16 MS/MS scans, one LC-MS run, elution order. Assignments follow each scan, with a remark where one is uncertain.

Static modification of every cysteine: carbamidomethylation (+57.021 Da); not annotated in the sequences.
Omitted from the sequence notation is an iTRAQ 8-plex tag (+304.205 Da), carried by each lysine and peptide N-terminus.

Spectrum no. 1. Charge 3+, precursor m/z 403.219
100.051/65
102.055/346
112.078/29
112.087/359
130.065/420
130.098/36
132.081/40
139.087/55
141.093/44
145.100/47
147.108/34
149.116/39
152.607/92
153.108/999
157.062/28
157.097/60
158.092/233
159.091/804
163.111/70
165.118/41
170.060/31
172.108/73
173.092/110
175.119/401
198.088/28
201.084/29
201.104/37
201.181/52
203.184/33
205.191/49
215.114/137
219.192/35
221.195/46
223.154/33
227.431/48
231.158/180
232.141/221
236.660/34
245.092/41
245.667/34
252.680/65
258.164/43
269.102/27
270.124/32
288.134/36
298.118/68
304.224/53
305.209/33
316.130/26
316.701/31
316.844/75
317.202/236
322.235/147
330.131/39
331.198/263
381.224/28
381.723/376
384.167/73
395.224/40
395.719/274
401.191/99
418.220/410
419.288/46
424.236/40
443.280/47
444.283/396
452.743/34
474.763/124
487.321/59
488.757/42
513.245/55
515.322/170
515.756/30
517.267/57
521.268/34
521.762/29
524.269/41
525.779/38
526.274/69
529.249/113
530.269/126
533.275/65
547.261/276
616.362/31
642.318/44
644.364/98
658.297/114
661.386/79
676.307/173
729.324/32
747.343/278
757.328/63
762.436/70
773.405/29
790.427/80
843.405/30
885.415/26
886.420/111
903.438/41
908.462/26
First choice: RAEEWGR
Chance of being right: 0.99
Fragment assignments: 102.055 immonium E; 112.087 immonium R-NH3; 158.092 y1-NH3; 159.091 immonium W; 173.092 internal-AE-CO; 175.119 y1; 201.084 internal-AE; 201.104 y3-NH3++; 215.114 y2-NH3; 231.158 b1++; 232.141 y2; 258.164 b2-NH3++; 305.209 tag ion; 331.198 b3++; 395.719 b4++; 401.191 y3-NH3; 418.220 y3; 488.757 b5++; 515.322 b2-NH3; 517.267 b6++; 529.249 y4-H2O; 547.261 y4; 644.364 b3-NH3; 658.297 y5-H2O; 661.386 b3; 676.307 y5; 729.324 y6-H2O; 747.343 y6; 762.436 a4; 773.405 b4-NH3; 790.427 b4

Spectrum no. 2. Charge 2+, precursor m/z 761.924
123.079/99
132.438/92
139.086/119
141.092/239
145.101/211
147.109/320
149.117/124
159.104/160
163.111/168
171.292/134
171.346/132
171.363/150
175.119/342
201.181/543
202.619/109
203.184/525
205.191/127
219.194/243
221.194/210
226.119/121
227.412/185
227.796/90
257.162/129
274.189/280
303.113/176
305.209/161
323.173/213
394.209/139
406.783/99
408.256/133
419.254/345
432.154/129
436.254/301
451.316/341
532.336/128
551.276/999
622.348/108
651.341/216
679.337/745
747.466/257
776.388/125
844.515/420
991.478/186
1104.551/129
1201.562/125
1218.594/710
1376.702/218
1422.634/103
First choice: MDQPPQAK
Chance of being right: 0.95
Fragment assignments: 323.173 internal-QPP; 394.209 internal-PPQA; 408.256 a1; 436.254 b1; 451.316 y1; 551.276 b2; 651.341 a3; 679.337 b3; 747.466 y4; 776.388 b4; 844.515 y5

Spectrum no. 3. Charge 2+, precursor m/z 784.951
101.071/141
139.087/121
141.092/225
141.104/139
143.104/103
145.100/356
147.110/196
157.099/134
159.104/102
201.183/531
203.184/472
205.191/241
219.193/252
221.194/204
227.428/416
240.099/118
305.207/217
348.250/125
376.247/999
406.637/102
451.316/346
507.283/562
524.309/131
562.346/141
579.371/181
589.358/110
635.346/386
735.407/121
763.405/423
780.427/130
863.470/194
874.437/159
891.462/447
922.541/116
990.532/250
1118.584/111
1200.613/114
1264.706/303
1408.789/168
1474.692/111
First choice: AMQQQVQK
Chance of being right: 0.99
Fragment assignments: 101.071 immonium Q; 348.250 a1; 376.247 b1; 451.316 y1; 507.283 b2; 562.346 y2-NH3; 579.371 y2; 635.346 b3; 735.407 a4; 763.405 b4; 863.470 a5; 874.437 b5-NH3; 891.462 b5; 990.532 b6; 1118.584 b7

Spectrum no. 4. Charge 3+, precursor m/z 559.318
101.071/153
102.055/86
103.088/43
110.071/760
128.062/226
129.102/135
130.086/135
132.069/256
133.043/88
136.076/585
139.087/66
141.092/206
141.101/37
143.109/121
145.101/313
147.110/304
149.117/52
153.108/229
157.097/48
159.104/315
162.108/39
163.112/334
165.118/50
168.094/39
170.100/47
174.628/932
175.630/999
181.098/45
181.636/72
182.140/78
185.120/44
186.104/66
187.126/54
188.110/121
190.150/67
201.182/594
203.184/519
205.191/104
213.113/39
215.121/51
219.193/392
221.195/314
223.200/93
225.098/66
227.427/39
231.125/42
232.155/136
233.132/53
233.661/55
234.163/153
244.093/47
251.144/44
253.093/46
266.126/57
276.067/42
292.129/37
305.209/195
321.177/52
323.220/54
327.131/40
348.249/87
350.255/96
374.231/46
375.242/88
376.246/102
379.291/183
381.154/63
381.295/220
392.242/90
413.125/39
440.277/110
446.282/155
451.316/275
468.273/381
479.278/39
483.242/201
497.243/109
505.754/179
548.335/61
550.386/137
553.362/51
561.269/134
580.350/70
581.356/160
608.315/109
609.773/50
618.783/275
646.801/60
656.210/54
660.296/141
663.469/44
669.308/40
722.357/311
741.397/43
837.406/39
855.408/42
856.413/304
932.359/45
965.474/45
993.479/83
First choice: SSENYQIVK
Chance of being right: 0.90
Fragment assignments: 101.071 immonium Q; 102.055 immonium E; 136.076 immonium Y; 305.209 tag ion; 392.242 b1; 451.316 y1; 479.278 b2; 550.386 y2; 608.315 b3; 663.469 y3; 722.357 b4

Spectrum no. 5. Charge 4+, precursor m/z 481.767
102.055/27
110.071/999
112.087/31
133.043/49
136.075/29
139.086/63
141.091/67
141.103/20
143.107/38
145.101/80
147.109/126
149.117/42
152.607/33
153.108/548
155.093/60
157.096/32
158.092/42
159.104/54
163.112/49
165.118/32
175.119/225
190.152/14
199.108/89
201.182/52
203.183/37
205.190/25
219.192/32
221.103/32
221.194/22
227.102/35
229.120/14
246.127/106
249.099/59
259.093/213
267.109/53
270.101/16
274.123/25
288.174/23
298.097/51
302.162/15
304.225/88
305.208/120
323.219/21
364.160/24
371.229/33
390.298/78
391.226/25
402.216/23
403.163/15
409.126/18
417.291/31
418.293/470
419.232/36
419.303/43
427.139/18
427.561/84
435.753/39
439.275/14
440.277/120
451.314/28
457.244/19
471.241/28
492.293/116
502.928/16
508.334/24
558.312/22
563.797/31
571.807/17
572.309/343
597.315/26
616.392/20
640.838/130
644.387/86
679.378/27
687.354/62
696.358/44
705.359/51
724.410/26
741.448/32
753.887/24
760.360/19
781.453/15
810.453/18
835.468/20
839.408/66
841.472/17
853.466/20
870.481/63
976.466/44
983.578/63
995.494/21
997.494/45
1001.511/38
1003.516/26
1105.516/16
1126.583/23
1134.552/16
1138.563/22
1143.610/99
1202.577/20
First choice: LPEHSQVDDPTLLR
Chance of being right: 0.75
Competing matches: another sequence or form [0.25]
Fragment assignments: 102.055 immonium E; 110.071 immonium H; 112.087 immonium R-NH3; 158.092 y1-NH3; 175.119 y1; 199.108 internal-PT; 227.102 internal-PE; 249.099 internal-EH-H2O; 267.109 internal-EH; 390.298 a1; 391.226 b4++; 418.293 b1; 427.561 y11+++; 502.928 y13+++; 563.797 y10-NH3++; 572.309 y10++; 597.315 b8-NH3++; 616.392 a3; 640.838 y11++; 644.387 b3; 696.358 y12-H2O++; 705.359 y12++; 753.887 y13++; 781.453 b4; 1126.583 y10-NH3; 1143.610 y10

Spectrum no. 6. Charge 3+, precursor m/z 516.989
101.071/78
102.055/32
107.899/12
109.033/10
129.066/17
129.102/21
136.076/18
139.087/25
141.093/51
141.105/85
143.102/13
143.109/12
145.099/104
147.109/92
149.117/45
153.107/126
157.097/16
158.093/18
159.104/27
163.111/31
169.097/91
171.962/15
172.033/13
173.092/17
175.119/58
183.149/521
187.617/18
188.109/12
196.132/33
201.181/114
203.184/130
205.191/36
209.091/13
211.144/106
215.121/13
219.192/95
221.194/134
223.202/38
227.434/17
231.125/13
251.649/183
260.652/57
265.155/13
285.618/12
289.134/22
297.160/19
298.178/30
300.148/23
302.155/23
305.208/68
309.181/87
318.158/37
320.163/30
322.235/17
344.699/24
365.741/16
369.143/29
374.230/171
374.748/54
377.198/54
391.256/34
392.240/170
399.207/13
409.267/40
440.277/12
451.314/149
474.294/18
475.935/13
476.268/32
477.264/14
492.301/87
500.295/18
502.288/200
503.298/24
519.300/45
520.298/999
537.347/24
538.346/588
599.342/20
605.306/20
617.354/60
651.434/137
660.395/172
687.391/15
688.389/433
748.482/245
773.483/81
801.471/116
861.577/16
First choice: SQPALPISK
Chance of being right: 0.99
Fragment assignments: 101.071 immonium Q; 169.097 internal-PA; 183.149 internal-LP-CO; 211.144 internal-LP; 305.208 tag ion; 365.741 y4-H2O++; 374.748 y4++; 392.240 b1; 451.314 y1; 492.301 a2; 502.288 b2-H2O; 520.298 b2; 538.346 y2; 599.342 b3-H2O; 617.354 b3; 651.434 y3; 660.395 a4; 688.389 b4; 748.482 y4; 773.483 a5; 801.471 b5; 861.577 y5

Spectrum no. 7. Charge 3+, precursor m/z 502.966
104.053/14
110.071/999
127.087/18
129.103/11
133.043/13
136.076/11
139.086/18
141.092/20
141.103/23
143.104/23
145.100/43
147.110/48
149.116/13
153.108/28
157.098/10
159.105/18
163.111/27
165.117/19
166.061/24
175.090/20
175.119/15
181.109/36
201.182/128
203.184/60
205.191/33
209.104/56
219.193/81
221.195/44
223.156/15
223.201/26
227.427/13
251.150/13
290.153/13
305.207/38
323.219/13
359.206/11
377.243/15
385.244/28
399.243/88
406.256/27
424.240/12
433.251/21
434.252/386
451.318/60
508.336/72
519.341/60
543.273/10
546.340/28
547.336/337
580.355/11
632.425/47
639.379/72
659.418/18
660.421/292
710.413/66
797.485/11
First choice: EILHAMGK
Chance of being right: 0.99
Fragment assignments: 104.053 immonium M; 110.071 immonium H; 181.109 internal-HA-CO; 209.104 internal-HA; 223.156 internal-LH-CO; 251.150 internal-LH; 399.243 b4++; 406.256 a1; 424.240 y5++; 434.252 b1; 451.318 y1; 508.336 y2; 519.341 a2; 547.336 b2; 632.425 a3; 639.379 y3; 660.421 b3; 710.413 y4; 797.485 b4

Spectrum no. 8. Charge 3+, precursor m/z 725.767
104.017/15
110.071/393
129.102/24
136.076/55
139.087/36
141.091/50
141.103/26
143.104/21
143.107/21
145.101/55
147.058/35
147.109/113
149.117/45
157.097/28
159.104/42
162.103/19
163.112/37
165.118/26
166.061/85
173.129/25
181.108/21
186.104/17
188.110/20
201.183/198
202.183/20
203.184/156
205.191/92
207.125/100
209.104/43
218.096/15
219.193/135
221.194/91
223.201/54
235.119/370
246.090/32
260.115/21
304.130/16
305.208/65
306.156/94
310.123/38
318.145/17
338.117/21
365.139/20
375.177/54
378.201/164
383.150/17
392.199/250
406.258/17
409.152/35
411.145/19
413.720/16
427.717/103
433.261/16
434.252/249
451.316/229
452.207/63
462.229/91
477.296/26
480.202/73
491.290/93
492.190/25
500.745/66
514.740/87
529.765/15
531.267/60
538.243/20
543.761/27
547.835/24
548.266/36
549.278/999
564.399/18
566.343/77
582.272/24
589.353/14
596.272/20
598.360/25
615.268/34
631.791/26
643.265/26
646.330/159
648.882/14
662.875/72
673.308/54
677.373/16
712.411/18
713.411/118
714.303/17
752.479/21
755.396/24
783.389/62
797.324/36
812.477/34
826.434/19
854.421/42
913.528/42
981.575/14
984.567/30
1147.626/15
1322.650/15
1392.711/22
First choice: EKDLTEVSTLK
Chance of being right: 0.85
Competing matches: EDKLTEVSTLK [0.05]
Two adjacent residues could be the other way round.
Fragment assignments for the first candidate: 305.208 tag ion; 406.258 a1; 434.252 b1; 451.316 y1; 491.290 b3++; 547.835 b4++; 564.399 y2; 589.353 b5-H2O++; 598.360 b5++; 662.875 b6++; 712.411 b7++; 752.479 y4; 981.575 b3

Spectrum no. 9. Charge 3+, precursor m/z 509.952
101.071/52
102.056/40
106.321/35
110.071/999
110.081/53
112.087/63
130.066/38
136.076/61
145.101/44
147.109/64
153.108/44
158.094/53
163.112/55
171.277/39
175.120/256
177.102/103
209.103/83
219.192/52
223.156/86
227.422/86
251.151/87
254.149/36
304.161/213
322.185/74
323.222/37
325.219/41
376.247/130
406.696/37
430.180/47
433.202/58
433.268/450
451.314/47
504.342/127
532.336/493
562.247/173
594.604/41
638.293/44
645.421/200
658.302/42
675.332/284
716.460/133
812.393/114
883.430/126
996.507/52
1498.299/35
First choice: AGVLAHLEEER
Chance of being right: 0.99
Fragment assignments: 102.056 immonium E; 110.071 immonium H; 112.087 immonium R-NH3; 158.094 y1-NH3; 175.120 y1; 209.103 internal-AH; 223.156 internal-HL-CO; 251.151 internal-HL; 304.161 y2; 322.185 internal-LAH; 376.247 b1; 406.696 y6++; 433.202 y3; 433.268 b2; 504.342 a3; 532.336 b3; 562.247 y4; 645.421 b4; 658.302 y5-NH3; 675.332 y5; 716.460 b5; 812.393 y6; 883.430 y7; 996.507 y8

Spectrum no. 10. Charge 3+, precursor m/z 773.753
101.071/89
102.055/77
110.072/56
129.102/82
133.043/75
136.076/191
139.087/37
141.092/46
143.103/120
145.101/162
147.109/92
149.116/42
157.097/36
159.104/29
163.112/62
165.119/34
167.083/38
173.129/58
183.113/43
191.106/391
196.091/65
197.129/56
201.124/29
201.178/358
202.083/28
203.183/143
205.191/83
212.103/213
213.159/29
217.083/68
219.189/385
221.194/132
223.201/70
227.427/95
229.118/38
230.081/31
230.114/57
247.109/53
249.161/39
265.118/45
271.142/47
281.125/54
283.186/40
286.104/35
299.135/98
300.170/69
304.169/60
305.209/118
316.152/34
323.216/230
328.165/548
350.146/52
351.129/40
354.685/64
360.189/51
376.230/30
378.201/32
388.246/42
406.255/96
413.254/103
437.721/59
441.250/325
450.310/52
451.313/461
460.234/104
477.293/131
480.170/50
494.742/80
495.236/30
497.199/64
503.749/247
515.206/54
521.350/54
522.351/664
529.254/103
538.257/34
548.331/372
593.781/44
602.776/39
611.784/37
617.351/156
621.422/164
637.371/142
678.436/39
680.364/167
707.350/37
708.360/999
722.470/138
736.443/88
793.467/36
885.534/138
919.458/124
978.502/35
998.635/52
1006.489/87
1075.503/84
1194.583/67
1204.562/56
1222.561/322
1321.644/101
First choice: TAACPNSSEVLYTVAK
Chance of being right: 0.99
Fragment assignments: 102.055 immonium E; 133.043 immonium C(cam); 136.076 immonium Y; 281.125 internal-PNS-H2O; 299.135 internal-PNS; 305.209 tag ion; 360.189 internal-LYT-H2O; 378.201 internal-LYT; 406.255 b1; 451.313 y1; 477.293 b2; 515.206 internal-PNSSE; 522.351 y2; 548.331 b3; 621.422 y3; 680.364 a4; 708.360 b4; 722.470 y4; 885.534 y5; 919.458 b6; 998.635 y6; 1006.489 b7; 1075.503 b8-H2O; 1204.562 b9-H2O; 1222.561 b9; 1321.644 b10

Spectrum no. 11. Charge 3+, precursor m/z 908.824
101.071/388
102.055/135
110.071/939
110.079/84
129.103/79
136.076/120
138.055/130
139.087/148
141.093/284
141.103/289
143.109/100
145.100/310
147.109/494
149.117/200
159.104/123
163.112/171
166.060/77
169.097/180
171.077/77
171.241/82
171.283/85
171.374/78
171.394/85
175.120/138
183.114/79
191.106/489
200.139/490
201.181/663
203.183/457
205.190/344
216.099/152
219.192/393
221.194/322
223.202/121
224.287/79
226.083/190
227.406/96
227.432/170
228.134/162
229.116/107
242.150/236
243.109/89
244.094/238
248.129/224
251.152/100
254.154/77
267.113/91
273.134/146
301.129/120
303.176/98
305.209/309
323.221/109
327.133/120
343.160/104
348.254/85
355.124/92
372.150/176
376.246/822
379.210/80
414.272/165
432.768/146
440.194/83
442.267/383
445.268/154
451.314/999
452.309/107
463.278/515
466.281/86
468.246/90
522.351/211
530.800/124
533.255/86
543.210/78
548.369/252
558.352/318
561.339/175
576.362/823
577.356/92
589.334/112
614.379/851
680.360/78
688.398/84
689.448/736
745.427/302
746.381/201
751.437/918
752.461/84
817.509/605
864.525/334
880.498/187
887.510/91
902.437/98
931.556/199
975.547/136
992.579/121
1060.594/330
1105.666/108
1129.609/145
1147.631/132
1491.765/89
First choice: ASLLQNESTNEQLQIHYK
Chance of being right: 0.99
Fragment assignments: 101.071 immonium Q; 102.055 immonium E; 110.071 immonium H; 136.076 immonium Y; 216.099 internal-TN; 226.083 internal-NE-H2O; 242.150 internal-LQ; 243.109 internal-QN; 244.094 internal-NE; 251.152 internal-IH; 273.134 internal-HY-CO; 301.129 internal-HY; 348.254 a1; 372.150 internal-QNE; 376.246 b1; 379.210 internal-QIH; 432.768 y4++; 442.267 internal-SLLQ; 445.268 b2-H2O; 451.314 y1; 463.278 b2; 548.369 a3; 558.352 b3-H2O; 576.362 b3; 614.379 y2; 689.448 b4; 751.437 y3; 817.509 b5; 864.525 y4; 931.556 b6; 975.547 y5-NH3; 992.579 y5; 1060.594 b7; 1105.666 y6; 1129.609 b8-H2O; 1147.631 b8; 1491.765 b11

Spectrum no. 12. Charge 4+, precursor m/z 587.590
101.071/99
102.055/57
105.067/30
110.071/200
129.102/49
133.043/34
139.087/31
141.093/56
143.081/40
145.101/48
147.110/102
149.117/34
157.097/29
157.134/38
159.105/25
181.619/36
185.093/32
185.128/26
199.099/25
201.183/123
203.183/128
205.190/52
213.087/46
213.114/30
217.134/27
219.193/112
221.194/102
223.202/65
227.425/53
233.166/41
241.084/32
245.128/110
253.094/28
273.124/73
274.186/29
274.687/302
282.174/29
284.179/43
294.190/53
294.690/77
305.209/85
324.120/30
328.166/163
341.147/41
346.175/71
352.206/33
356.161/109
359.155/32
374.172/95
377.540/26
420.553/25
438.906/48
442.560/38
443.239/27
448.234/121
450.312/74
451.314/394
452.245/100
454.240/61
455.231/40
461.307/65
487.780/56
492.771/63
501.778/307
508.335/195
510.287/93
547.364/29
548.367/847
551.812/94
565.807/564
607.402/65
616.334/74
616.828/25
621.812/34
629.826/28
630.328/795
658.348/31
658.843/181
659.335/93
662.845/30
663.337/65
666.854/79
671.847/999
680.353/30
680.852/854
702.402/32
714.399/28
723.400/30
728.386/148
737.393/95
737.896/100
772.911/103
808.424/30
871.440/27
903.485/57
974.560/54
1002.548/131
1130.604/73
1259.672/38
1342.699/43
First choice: RPEESVQETLAAAIPK
Chance of being right: 0.99
Fragment assignments: 101.071 immonium Q; 102.055 immonium E; 143.081 internal-AA; 157.134 internal-LA-CO; 185.128 internal-LA; 274.687 y2++; 305.209 tag ion; 341.147 internal-QET-H2O; 359.155 internal-QET; 443.239 b5-H2O++; 451.314 y1; 452.245 b5++; 461.307 b1; 492.771 b6-H2O++; 501.778 b6++; 548.367 y2; 565.807 b7++; 621.812 b8-NH3++; 630.328 b8++; 671.847 b9-H2O++; 680.852 b9++; 728.386 b10-H2O++; 737.393 b10++; 737.896 b10++ isotope; 772.911 b11++; 808.424 b12++; 903.485 b5; 974.560 a6; 1002.548 b6; 1130.604 b7; 1342.699 b9-H2O

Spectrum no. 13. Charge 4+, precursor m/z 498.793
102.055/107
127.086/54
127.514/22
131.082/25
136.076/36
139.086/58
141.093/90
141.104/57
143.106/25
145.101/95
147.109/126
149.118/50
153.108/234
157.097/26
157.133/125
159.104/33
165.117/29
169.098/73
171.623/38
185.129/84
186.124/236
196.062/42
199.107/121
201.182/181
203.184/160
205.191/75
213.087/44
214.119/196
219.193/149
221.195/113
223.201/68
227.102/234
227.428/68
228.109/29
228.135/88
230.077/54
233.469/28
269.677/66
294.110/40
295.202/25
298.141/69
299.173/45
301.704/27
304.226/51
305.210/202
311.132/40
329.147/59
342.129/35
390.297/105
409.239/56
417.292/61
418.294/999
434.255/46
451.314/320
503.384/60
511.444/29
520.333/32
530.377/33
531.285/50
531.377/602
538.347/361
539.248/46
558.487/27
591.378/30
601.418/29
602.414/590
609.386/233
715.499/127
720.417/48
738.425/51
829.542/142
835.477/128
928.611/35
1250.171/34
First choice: LIAINVNDPEASK
Chance of being right: 0.99
Fragment assignments: 102.055 immonium E; 157.133 internal-IA-CO; 185.129 internal-IA; 186.124 internal-NV-CO; 199.107 internal-PE-CO; 213.087 internal-DP; 214.119 internal-NV; 227.102 internal-PE; 228.135 internal-IN; 230.077 internal-ND; 269.677 y2++; 305.210 tag ion; 342.129 internal-DPE; 390.297 a1; 409.239 y5-H2O++; 418.294 b1; 451.314 y1; 503.384 a2; 520.333 y2-H2O; 531.377 b2; 538.347 y2; 591.378 y3-H2O; 602.414 b3; 609.386 y3; 715.499 b4; 720.417 y4-H2O; 738.425 y4; 829.542 b5; 835.477 y5; 928.611 b6

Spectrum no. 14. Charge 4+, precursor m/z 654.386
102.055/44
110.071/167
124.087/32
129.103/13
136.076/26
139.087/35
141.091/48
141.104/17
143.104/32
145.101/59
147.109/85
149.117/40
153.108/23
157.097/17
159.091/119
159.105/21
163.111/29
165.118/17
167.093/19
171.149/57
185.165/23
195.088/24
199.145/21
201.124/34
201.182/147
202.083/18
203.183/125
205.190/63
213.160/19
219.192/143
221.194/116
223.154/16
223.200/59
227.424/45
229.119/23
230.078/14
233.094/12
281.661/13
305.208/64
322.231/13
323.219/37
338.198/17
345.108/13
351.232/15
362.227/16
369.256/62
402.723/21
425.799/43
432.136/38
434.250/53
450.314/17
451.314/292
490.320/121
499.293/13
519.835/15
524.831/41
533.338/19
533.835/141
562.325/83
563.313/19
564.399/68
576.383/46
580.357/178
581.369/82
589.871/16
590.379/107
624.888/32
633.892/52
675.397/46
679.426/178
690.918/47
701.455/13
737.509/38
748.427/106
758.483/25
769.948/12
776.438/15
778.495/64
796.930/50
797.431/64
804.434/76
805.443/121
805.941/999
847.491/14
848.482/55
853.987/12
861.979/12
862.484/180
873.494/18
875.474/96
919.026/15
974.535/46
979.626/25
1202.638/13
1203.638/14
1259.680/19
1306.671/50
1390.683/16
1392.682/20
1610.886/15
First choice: KLESISNDDLLVVEK
Chance of being right: 0.99
Fragment assignments: 102.055 immonium E; 171.149 internal-VV-CO; 185.165 internal-LV-CO; 199.145 internal-VV; 201.124 internal-SI; 202.083 internal-SN; 213.160 internal-LV; 229.119 internal-DL; 369.256 b1++; 425.799 b2++; 432.136 internal-SNDD; 451.314 y1; 490.320 b3++; 524.831 b4-H2O++; 533.835 b4++; 580.357 y2; 581.369 b5-H2O++; 590.379 b5++; 624.888 b6-H2O++; 633.892 b6++; 679.426 y3; 690.918 b7++; 737.509 b1; 748.427 b8++; 778.495 y4; 796.930 b9-H2O++; 797.431 b9-NH3++; 805.941 b9++; 862.484 b10++; 919.026 b11++; 979.626 b3; 1610.886 b9

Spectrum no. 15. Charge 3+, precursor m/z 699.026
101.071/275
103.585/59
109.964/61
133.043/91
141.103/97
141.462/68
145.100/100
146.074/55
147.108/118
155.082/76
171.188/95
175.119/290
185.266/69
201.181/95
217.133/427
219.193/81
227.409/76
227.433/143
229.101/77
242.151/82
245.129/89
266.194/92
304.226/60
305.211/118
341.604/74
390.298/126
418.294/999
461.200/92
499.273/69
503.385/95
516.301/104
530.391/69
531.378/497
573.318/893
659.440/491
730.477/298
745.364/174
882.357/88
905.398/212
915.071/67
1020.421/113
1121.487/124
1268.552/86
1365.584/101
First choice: LLQAPFTDCGDGPMLR
Chance of being right: 0.99
Fragment assignments: 101.071 immonium Q; 133.043 immonium C(cam); 155.082 internal-GP; 175.119 y1; 217.133 internal-PF-CO; 229.101 internal-PM; 242.151 internal-LQ; 245.129 internal-PF; 305.211 tag ion; 390.298 a1; 418.294 b1; 461.200 internal-PFTD; 499.273 y4-NH3; 503.385 a2; 516.301 y4; 531.378 b2; 573.318 y5; 659.440 b3; 730.477 b4; 745.364 y7; 905.398 y8; 1020.421 y9; 1121.487 y10; 1268.552 y11; 1365.584 y12

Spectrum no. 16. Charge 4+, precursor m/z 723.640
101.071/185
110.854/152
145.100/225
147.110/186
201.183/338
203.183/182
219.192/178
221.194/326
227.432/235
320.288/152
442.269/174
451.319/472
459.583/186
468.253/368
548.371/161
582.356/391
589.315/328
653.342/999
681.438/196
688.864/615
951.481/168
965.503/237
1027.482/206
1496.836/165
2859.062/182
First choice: HHLQDLEQALSTSVFEAVMK
Chance of being right: 0.90
Fragment assignments: 101.071 immonium Q; 442.269 b1; 451.319 y1; 459.583 b9+++; 468.253 b5++; 582.356 y2; 589.315 b7++; 653.342 b8++; 681.438 y3; 688.864 b9++

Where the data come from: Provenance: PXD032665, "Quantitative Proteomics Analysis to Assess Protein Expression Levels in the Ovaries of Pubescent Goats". The biological source of the sample is Capra hircus. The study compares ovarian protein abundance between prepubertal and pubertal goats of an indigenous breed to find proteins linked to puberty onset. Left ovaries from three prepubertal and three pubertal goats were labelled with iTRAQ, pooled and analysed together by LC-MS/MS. Experimental condition: strain: Anhui white goat; material: ovary; itraq mix: prepubertal and pubertal ovaries. The protease used was trypsin. Analysis was carried out on Q Exactive HF.